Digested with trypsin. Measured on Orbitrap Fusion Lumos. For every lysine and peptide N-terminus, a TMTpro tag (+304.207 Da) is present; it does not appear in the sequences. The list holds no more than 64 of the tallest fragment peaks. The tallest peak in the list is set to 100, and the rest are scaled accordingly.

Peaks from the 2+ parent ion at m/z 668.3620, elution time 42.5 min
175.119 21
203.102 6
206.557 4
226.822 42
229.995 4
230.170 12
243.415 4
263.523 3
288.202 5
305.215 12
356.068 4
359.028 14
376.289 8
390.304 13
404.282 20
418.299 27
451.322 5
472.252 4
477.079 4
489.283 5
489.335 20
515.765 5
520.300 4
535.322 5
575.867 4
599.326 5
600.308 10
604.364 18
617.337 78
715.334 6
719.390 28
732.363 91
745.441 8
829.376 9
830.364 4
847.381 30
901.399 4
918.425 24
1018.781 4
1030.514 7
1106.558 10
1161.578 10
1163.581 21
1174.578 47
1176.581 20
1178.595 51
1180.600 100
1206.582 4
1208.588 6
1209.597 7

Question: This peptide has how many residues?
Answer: The peptide has 9 residues.

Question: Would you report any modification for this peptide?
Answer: No modification to report.

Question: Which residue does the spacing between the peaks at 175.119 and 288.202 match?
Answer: The peaks are 113.083 apart, matching leucine or isoleucine (L/I) with residue mass 113.084.

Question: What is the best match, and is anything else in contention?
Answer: IADDQNSLR
Confidence: 0.99
Lower-ranked matches: nothing close

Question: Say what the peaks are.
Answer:
y1: 175.119
y2: 288.202
y4: 489.283
y5: 617.337
y6: 732.363
y8: 918.425
b1: 418.299
b2: 489.335
b3: 604.364
b4: 719.390
y4-NH3: 472.252
y5-H2O: 599.326
y5-NH3: 600.308
y6-NH3: 715.334
y7-H2O: 829.376
y7-NH3: 830.364
y8-NH3: 901.399
b7-H2O: 1030.514
a1: 390.304
cleaved tag: 305.215

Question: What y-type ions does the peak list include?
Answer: y1, y2, y4, y5, y6 and y8.

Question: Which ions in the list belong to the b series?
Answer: b1, b2, b3 and b4.